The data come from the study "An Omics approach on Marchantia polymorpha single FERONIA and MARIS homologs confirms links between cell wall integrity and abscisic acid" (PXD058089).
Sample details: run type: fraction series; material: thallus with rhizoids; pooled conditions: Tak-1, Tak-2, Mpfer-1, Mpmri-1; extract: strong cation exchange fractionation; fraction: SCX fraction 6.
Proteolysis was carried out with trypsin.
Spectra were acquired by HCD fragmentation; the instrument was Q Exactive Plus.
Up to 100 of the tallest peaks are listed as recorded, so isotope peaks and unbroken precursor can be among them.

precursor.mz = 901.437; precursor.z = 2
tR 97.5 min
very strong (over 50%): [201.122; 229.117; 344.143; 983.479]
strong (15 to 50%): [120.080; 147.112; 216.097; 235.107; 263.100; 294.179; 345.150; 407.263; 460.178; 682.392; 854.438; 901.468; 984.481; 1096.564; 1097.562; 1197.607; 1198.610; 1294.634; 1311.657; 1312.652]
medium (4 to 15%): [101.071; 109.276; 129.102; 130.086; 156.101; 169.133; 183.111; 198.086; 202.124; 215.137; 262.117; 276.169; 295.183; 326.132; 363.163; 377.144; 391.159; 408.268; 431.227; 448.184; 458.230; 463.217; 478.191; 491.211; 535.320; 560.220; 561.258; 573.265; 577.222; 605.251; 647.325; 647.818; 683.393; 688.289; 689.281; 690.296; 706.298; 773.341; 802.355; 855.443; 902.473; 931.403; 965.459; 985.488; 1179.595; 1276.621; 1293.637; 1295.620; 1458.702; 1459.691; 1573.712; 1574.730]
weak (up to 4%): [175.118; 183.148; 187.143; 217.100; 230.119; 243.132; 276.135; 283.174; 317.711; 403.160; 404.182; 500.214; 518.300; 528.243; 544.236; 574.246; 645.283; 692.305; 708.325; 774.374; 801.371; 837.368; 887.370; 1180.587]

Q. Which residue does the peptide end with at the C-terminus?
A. Lysine (K)

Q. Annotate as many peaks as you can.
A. [(101.071, "Imm-Q"), (120.080, "Imm-F"), (129.102, "y1-H2O"), (130.086, "y1-NH3"), (147.112, "y1"), (187.143, "int(TI-CO)"), (198.086, "int(NT-H2O)"), (201.122, "a2"), (202.124, "a2 isotope"), (215.137, "int(TI)"), (216.097, "int(NT)"), (217.100, "int(NT) isotope"), (229.117, "b2"), (230.119, "b2 isotope"), (235.107, "int(DF-CO)"), (243.132, "int(IE)"), (262.117, "int(FN)"), (263.100, "int(DF)"), (276.135, "int(FQ)"), (276.169, "y2-H2O"), (294.179, "y2"), (295.183, "y2 isotope"), (326.132, "b3-H2O"), (344.143, "b3"), (345.150, "b3 isotope"), (363.163, "int(FNT)"), (377.144, "int(DFN)"), (391.159, "int(DFQ)"), (407.263, "y3"), (408.268, "y3 isotope"), (448.184, "int(GDFQ)"), (463.217, "a4"), (478.191, "int(DFNT)"), (491.211, "b4"), (518.300, "y4-NH3"), (535.320, "y4"), (605.251, "b5"), (647.325, "y11-H2O 2+"), (647.818, "y11-NH3 2+"), (682.392, "y5"), (683.393, "y5 isotope"), (688.289, "b6-H2O"), (689.281, "b6-NH3"), (706.298, "b6"), (801.371, "b7-H2O"), (802.355, "b7-NH3"), (854.438, "y7"), (855.443, "y7 isotope"), (931.403, "b8-NH3"), (965.459, "y8-H2O"), (983.479, "y8"), (984.481, "y8 isotope"), (985.488, "y8 2nd isotope"), (1096.564, "y9"), (1097.562, "y9 isotope"), (1179.595, "y10-H2O"), (1197.607, "y10"), (1198.610, "y10 isotope"), (1293.637, "y11-H2O"), (1294.634, "y11-NH3"), (1311.657, "y11"), (1312.652, "y11 isotope")]

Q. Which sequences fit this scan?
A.
- DIDFNTIEGDFQIFK, probability 99%

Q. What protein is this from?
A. Coenzyme Q-binding protein COQ10 START domain-containing protein (AXG93_3415s1250, A0A176WGY9), residues 245 to 259.